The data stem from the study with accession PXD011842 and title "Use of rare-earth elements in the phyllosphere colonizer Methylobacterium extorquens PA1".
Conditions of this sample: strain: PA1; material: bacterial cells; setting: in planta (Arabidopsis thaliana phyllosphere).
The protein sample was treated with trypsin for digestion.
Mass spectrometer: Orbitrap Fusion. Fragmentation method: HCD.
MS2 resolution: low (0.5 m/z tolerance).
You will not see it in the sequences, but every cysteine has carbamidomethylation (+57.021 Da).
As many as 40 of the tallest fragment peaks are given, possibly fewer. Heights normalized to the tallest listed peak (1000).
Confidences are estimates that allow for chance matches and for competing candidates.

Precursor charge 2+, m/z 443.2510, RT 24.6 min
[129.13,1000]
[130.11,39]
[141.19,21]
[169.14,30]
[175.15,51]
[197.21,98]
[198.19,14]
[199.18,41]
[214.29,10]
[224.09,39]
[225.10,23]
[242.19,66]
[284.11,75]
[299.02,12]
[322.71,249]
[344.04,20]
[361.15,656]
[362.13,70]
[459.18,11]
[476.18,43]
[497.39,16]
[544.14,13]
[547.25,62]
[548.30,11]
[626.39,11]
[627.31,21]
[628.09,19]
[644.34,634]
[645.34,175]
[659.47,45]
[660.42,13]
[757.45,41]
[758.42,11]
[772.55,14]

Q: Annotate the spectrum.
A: 175.15 y1 +R, 361.15 y2 +W, 476.18 y3 +D, 547.25 y4 +A, 644.34 y5 +P, 322.71 y5²⁺, 757.45 y6 +I, 242.19 b2 +KI, 627.31 y5-NH3, 224.09 b2-H2O, 362.13 y2+i, 548.30 y4+i, 645.34 y5+i, 758.42 y6+i

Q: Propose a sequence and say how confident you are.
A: KIPADWR
Probability correct: 99%

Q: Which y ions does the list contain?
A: y1, y2, y3, y4, y5 and y6.

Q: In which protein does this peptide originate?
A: Sulfate ABC transporter substrate-binding protein (KEC54_03190, A0AAX3WGA7), residues 119 to 125; the same sequence is also encoded elsewhere (other genes: 2).

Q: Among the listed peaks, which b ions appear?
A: b2.